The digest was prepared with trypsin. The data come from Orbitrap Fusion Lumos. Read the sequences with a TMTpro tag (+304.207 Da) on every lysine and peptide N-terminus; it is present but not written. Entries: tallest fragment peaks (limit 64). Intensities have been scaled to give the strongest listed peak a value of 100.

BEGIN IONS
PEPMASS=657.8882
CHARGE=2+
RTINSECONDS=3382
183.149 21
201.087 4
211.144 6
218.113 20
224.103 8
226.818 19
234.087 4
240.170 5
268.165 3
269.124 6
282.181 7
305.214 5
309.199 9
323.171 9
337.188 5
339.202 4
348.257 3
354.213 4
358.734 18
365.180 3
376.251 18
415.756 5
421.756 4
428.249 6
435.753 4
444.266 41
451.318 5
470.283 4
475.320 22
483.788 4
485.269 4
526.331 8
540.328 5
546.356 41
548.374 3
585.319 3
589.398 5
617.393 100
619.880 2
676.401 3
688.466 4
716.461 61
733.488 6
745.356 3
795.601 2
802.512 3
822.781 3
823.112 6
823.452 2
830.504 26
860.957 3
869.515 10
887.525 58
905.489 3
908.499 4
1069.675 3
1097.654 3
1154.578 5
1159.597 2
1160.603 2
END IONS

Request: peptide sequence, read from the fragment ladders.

The precursor is at m/z 657.8882, its charge is 2+, and its neutral mass is 1313.762 Da.

Beginning at water plus a proton (19.018), read the y ions from the C-terminus:
y2 218.113: +199.095 = maybe A + Q; order not shown
y4 428.249: +210.136 = maybe L/I + P; order not shown
y5 485.269: +57.020 = G
Interval from the last y ion to the full peptide (MH+): 829.50 = a gap, left open

Beginning at a proton (1.007), read the b ions from the N-terminus:
b1 376.251: +375.244 = A with the terminal +304.21
b2 475.320: +99.069 = V
b3 546.356: +71.036 = A
b4 617.393: +71.037 = A
b5 716.461: +99.068 = V
b6 830.504: +114.043 = N
b7 887.525: +57.021 = G
b9 1097.654: +210.129 = maybe L/I + P; order not shown
Subtract the last b ion from the whole peptide (MH+, less water): 199.10 = maybe A + Q; order not shown

That gives AVAAVNG{210.129}{199.095}; these steps do not settle the rest.

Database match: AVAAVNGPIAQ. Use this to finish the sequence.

- PI: calculated 210.137, observed 210.129
- AQ: calculated 199.096, observed 199.095
Peptide mass: 1313.763 Da (calculated).

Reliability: secure
Matched peaks: 183.149: PI-CO internal, 201.087: y_2-NH3, 211.144: PI internal, 218.113: y_2, 268.165: GPI internal, 269.124: NGP internal, 282.181: PIA internal, 305.214: cleaved tag, 339.202: GPIA internal, 348.257: a_1, 376.251: b_1, 428.249: y_4, 475.320: b_2, 485.269: y_5, 546.356: b_3, 589.398: a_4, 617.393: b_4, 688.466: a_5, 716.461: b_5, 802.512: a_6, 830.504: b_6, 869.515: b_7-H2O, 887.525: b_7, 1097.654: b_9